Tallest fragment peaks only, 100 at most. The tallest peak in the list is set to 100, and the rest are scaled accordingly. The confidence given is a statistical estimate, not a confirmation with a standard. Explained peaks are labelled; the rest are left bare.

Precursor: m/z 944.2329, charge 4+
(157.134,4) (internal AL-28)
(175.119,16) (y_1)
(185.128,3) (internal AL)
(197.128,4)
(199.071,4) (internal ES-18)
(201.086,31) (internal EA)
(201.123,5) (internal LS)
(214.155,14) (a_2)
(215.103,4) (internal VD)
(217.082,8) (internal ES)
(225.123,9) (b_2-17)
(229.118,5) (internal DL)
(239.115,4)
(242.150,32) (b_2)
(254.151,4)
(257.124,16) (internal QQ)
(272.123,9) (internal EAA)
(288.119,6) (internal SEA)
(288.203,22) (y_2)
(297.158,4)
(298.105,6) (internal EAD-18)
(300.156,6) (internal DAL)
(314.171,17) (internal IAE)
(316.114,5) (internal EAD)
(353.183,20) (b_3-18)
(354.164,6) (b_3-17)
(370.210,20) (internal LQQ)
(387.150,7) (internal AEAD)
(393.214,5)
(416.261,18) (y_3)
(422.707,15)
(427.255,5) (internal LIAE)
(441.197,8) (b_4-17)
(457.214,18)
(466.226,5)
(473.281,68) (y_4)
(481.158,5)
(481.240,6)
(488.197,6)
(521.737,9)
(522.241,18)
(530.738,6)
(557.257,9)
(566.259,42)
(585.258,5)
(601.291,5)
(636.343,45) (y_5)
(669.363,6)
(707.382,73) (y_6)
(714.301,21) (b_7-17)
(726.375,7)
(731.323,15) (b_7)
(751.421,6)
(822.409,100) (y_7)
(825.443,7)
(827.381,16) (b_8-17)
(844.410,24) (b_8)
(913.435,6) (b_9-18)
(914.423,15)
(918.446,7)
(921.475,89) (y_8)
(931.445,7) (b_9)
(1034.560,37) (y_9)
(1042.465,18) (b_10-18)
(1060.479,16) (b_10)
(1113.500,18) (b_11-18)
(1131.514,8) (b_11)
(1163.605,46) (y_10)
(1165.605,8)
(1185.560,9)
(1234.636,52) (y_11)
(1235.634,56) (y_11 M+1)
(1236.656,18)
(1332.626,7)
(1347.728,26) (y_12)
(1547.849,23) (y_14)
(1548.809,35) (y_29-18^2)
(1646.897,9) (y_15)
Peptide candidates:
  QLESSDALSEAAEADLQQLQVSLIAELVDAYGQLR, very strong
PTMs: none; Elemental formula: C162H265N43O60; Theoretical neutral mass: 3772.9007 Da; Precursor mass error: +0.5 ppm; Explained intensity: 81%; Cleavages seen: 20 of 34; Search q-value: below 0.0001; Source protein: Multidrug efflux outer membrane protein OprN (oprN, Q9I0Y7); Residues: 152-186; Protein's organism: Pseudomonas aeruginosa

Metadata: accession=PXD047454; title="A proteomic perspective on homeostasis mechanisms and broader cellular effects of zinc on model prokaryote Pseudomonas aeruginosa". Source organism: Pseudomonas aeruginosa PAO1. Sample details: material: cells; medium: M9 minimal medium; time: 16 h (mid-log phase). The enzyme used for digestion was trypsin. The instrument used was Q Exactive.